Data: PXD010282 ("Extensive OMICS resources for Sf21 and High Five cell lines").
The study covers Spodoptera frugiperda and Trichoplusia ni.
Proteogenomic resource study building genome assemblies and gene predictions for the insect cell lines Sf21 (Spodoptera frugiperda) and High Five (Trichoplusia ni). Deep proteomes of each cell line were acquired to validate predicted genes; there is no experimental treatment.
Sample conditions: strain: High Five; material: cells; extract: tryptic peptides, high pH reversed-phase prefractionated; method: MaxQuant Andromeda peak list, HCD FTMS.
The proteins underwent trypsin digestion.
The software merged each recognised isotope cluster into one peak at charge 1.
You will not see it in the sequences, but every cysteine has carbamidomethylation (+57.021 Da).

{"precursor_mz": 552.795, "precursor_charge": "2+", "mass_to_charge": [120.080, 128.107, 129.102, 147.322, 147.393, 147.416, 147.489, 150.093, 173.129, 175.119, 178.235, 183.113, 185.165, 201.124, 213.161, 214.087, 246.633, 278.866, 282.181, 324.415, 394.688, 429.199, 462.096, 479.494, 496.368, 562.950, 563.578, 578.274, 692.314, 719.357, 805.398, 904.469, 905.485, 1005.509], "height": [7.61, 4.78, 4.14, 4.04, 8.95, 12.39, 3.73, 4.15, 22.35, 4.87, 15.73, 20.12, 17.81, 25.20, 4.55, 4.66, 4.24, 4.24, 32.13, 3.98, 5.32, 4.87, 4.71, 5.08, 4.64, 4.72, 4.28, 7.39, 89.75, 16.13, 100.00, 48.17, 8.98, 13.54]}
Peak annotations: {"175.12": "y1", "578.27": "y5", "692.31": "y6", "805.40": "y7", "904.47": "y8", "1005.51": "y9", "201.12": "b2", "394.69": "y7-17(2+)", "183.11": "b2-18", "282.18": "b3-18", "173.13": "a2", "185.17": "internal VI-28", "213.16": "internal VI"}
Top candidate: VTVINSNMAR
Estimated probability: 0.99
Modifications: none | Formula: C45H81N15O15S | Matched intensity: 74% | Protein: DNA repair protein RAD51 homolog 4 (LOC113504545, A0A7E5WPP1) | Protein positions: 315-324 | Order not fixed by the main ion series: S6-A9